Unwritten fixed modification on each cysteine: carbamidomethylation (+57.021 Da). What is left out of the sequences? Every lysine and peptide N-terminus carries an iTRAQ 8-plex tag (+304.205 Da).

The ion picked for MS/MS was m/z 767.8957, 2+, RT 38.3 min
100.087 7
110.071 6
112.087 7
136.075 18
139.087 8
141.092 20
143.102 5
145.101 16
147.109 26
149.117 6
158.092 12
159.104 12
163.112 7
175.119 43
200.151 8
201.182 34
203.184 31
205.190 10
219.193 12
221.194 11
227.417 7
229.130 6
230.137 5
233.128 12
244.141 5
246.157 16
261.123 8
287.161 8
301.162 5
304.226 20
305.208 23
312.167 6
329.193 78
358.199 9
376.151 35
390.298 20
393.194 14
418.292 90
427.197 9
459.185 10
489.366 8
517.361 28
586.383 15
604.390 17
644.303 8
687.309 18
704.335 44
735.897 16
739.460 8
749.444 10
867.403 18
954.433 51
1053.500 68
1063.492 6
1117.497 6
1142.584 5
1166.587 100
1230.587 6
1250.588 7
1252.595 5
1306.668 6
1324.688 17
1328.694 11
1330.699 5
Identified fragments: [(175.12, "y1 +R"), (246.16, "y2 +A"), (393.19, "y3 +M(+15.99)"), (1117.50, "y9"), (418.29, "b1 +L"), (517.36, "b2 +V"), (604.39, "b3 +S"), (1142.58, "b7"), (158.09, "y1-NH3"), (229.13, "y2-NH3"), (329.19, "y3-CH4SO"), (704.34, "y6-CH4SO"), (376.15, "y6-NH3²⁺"), (954.43, "y8-CH4SO"), (1053.50, "y9-CH4SO"), (586.38, "b3-H2O"), (749.44, "b4-H2O"), (390.30, "a1"), (489.37, "a2"), (735.90, "precursor-CH4SO²⁺"), (112.09, "imm R-NH3"), (136.08, "imm Y")]
Best candidate: LVSYPYDM(+15.99)AR
Confidence in the match: 99%
Also possible: nothing close
PTMs: oxidation on M8 | Molecular formula: C62[13C]7H107N16[15N]O20S | Monoisotopic mass: 1533.7804 Da | Share of listed intensity explained: 52% | Backbone bonds with an ion: 6 of 9 | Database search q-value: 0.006

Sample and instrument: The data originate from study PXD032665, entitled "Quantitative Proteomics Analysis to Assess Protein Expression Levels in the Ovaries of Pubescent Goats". The biological material was derived from Capra hircus. Sample details: strain: Anhui white goat; material: ovary; itraq mix: prepubertal and pubertal ovaries. The digestion used trypsin. Instrument of acquisition: Q Exactive HF.